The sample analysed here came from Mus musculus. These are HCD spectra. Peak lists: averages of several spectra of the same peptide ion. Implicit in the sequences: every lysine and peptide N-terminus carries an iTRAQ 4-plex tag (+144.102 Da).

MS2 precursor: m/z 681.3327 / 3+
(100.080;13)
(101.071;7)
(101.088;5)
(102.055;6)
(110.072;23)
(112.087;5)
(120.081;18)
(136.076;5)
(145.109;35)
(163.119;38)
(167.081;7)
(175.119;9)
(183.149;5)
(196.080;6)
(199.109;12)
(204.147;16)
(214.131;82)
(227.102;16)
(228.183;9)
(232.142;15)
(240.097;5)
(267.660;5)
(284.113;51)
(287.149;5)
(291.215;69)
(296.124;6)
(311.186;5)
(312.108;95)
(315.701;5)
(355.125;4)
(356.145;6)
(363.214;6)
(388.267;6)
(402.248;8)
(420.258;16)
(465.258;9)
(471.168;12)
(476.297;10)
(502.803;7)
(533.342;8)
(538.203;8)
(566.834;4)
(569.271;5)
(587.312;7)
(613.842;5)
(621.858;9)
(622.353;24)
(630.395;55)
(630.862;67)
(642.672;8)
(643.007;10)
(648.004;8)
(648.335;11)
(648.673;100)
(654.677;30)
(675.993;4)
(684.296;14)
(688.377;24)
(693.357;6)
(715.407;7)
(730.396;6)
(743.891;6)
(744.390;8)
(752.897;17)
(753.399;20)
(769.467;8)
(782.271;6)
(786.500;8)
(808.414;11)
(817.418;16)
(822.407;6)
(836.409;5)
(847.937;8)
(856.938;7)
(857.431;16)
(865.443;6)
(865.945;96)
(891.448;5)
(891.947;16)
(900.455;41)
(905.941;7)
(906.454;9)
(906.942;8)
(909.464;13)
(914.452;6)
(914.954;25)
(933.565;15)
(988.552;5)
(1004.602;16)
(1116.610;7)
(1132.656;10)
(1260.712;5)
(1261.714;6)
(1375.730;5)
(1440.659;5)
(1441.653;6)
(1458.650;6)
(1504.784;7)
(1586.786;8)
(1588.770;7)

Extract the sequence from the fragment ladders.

A neutral mass of 2040.976 Da follows from the precursor at m/z 681.3327 with charge 3+.

y series | from C-terminus | start H2O + H+ (19.018):
y1 291.215: +272.197 = K(+144.10)
y2 420.258: +129.043 = E
y3 533.342: +113.084 = L/I
y4 630.395: +97.053 = P
y5 786.500: +156.105 = R
y6 933.565: +147.065 = F
y7 1004.602: +71.037 = A
y8 1132.656: +128.054 = Q
y9 1260.712: +128.056 = Q
y11 1504.784: +244.072 = a gap, perhaps D + E, or M(+15.99) + P
Beyond the last y ion, up to the whole peptide (MH+): 537.20 = an open gap

Take a proton (1.007) as the start and read the b series from the N-terminus:
b1 312.108: +311.101 = S(+79.97) with the terminal +144.10
b3 538.203: +226.095 = a gap, perhaps E + P
b5 782.271: +244.068 = a gap, perhaps D + E

Combined: S(ph)(226.095 Da)(244.068 Da)QQAFRPLEK. These steps give only the mass of each gap. Any L could be I.

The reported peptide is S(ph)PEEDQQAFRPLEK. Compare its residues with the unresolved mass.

PE weighs 226.095, for the gap of 226.095.
ED weighs 244.070, for the gap of 244.068.
Total: 2040.976 Da calculated, 2040.976 Da from the precursor.

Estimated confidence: confident, 99%
Annotation: y1 = 291.215 | y2 = 420.258 | y3 = 533.342 | y4 = 630.395 | y4++ = 315.701 | y5 = 786.500 | y6 = 933.565 | y7 = 1004.602 | y7++ = 502.803 | y8 = 1132.656 | y8++ = 566.834 | y9 = 1260.712 | y9++ = 630.862 | y10++ = 688.377 | y11 = 1504.784 | y11++ = 752.897 | y12++ = 817.418 | y13++ = 865.945 | b1 = 312.108 | b3 = 538.203 | b5 = 782.271 | y2-H2O = 402.248 | y5-NH3 = 769.467 | y9-H2O++ = 621.858 | y9-NH3++ = 622.353 | y11-H2O++ = 743.891 | y11-NH3++ = 744.390 | y12-H2O++ = 808.414 | y13-H2O++ = 856.938 | y13-NH3++ = 857.431 | b2-H3PO4 = 311.186 | b4-H3PO4 = 569.271 | b5-H3PO4 = 684.296 | a1 = 284.113 | p-H3PO4+++ = 648.673 | PE-CO internal = 199.109 | PE internal = 227.102 | PEE internal = 356.145 | PEED internal = 471.168 | Imm-Q = 101.071 | Imm-E = 102.055 | Imm-R-NH3 = 112.087 | Imm-F = 120.081 | whole tag = 145.109 | y11++ isotope = 753.399 | y9 isotope = 1261.714